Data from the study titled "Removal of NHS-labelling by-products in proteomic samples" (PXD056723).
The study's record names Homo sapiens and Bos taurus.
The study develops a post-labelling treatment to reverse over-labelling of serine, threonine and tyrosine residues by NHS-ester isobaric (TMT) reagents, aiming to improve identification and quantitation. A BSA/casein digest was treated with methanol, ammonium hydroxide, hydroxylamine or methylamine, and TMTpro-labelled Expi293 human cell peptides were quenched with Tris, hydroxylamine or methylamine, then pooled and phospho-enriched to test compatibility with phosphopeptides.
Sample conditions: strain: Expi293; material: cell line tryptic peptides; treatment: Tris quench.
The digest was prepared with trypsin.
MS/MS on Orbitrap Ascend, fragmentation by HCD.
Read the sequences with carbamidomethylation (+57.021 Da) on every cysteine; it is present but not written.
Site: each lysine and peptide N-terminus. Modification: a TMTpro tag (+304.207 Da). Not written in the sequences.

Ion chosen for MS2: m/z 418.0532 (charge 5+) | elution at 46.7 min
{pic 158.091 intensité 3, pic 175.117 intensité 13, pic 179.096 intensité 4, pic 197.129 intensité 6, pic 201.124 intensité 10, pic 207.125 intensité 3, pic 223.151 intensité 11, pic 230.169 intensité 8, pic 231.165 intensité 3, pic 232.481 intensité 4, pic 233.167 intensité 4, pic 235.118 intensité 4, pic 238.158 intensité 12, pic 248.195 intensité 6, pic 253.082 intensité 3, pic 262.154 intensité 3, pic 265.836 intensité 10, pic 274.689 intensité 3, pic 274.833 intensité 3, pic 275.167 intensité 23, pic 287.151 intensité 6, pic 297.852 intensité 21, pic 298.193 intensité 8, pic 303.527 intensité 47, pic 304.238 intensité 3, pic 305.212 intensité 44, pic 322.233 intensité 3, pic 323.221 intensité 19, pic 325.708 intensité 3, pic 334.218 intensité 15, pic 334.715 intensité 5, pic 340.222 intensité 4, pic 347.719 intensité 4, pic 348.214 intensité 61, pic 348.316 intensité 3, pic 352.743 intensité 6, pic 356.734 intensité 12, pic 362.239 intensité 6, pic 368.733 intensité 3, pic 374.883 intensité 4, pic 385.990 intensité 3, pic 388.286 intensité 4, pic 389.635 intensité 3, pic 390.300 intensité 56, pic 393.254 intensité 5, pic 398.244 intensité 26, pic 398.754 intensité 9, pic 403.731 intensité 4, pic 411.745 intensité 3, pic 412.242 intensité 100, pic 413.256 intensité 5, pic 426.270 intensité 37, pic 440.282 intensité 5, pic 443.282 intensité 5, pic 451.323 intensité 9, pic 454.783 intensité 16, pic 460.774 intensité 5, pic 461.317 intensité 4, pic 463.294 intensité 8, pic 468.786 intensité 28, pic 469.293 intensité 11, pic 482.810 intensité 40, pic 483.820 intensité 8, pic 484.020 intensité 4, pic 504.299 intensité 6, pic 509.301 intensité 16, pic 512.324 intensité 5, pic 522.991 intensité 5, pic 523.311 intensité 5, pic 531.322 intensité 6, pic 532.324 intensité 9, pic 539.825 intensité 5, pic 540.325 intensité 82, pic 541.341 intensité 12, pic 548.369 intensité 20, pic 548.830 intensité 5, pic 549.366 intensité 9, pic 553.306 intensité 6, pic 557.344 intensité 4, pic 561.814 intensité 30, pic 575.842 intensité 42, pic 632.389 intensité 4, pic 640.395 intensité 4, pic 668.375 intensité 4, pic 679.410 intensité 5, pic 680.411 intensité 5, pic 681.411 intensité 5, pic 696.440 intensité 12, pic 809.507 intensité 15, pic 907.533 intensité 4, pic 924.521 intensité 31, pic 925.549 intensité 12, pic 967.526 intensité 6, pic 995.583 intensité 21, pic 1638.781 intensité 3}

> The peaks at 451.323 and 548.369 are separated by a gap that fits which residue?
The step is 97.046; proline (P) has residue mass 97.053 and matches it.

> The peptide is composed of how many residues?
The peptide has 12 residues.

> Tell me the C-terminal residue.
Lysine [K].

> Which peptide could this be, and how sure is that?
RPHQIADLFRPK [confident, 99%]

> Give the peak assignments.
231.165 b1(2+), 232.481 b3(3+), 235.118 int. PH, 274.689 y2(2+), 275.167 b4(3+), 305.212 whole tag, 348.214 b3(2+), 352.743 y3(2+), 374.883 b7(3+), 403.731 b4-NH3(2+), 412.242 b4(2+), 426.270 y4(2+), 451.323 y1, 461.317 b1, 468.786 b5(2+), 482.810 y5(2+), 504.299 b6(2+), 531.322 y6-H2O(2+), 540.325 y6(2+), 541.341 b2-NH3, 548.369 y2, 553.306 b7-NH3(2+), 561.814 b7(2+), 575.842 y7(2+), 632.389 y8(2+)

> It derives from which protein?
Mitochondrial amidoxime-reducing component 1 (MTARC1, Q5VT66, Homo sapiens), residues 191 to 202.

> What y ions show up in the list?
y1, y2, y3, y4, y5, y6, y7 and y8.

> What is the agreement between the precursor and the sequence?
The expected m/z is 418.0564, making the error -7.7 ppm.

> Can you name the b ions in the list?
b1, b3, b4, b5, b6 and b7.